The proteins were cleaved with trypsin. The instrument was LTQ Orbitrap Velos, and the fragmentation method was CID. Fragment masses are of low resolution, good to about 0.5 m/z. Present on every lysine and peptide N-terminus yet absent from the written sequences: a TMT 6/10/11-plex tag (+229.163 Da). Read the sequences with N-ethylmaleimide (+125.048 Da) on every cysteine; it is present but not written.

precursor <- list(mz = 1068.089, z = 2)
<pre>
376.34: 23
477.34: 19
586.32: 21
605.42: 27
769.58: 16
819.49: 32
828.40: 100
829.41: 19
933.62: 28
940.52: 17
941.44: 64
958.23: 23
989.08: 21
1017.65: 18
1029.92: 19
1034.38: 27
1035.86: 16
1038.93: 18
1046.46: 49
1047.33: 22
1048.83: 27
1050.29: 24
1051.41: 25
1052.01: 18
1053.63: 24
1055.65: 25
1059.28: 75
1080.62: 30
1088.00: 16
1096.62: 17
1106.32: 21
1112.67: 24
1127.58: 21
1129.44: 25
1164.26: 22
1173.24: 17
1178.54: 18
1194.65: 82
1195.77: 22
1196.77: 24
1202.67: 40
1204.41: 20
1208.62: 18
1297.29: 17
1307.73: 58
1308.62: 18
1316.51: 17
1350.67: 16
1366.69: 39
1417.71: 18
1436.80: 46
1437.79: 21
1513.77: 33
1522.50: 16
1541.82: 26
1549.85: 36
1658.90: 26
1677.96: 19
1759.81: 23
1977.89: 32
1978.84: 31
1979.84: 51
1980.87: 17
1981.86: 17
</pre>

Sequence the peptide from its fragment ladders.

Precursor m/z 1068.089 at 2+ works out to 2134.163 Da neutral mass.

Beginning at water plus a proton (19.018), read the y ions from the C-terminus:
y1 376.34: +357.32 = K(+229.16)
y2 477.34: +101.00 = T
y3 605.42: +128.08 = Q
y5 819.49: +214.07 = maybe D + V, or L/I + T; order not shown
y6 933.62: +114.13 = N
y7 1080.62: +147.00 = F
y8 1194.65: +114.03 = N
y9 1307.73: +113.08 = L/I
y10 1436.80: +129.07 = E
y11 1549.85: +113.05 = L/I
y12 1677.96: +128.11 = Q
Beyond the last y ion, up to the whole peptide (MH+): 457.21 = C(+125.05) with the terminal +229.16

Beginning at a proton (1.007), read the b ions from the N-terminus:
b2 586.32: +585.31 = maybe C(+125.05) + Q, after taking off the terminal +229.16; order not shown
b4 828.40: +242.08 = maybe E + L/I, or N + Q; order not shown
b5 941.44: +113.04 = L/I
b6 1055.65: +114.21 = N
b7 1202.67: +147.02 = F
b8 1316.51: +113.84 = N
b9 1417.71: +101.20 = T
b11 1658.90: +241.19 = maybe L/I + Q; order not shown
b12 1759.81: +100.91 = T
Step from the final b ion to the whole peptide (MH+ - H2O): 357.35 = K(+229.16)

The complement of y 605.42 lies 113.05 from b 1417.71: L/I

matched_peptide = CQLEINFNTLQTK; calculated_mass = 2134.150 Da. The masses do not tell L from I, so that choice is not read from the ladders.

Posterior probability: 99%
Fragment assignments:
376.34	y1
477.34	y2
586.32	b2
605.42	y3
819.49	y5
828.40	b4
829.41	b4 isotope
933.62	y6
941.44	b5
1055.65	b6
1059.28	parent-H2O++
1080.62	y7
1194.65	y8
1195.77	y8 isotope
1202.67	b7
1307.73	y9
1308.62	y9 isotope
1316.51	b8
1417.71	b9
1436.80	y10
1437.79	y10 isotope
1513.77	b10-NH3
1549.85	y11
1658.90	b11
1677.96	y12
1759.81	b12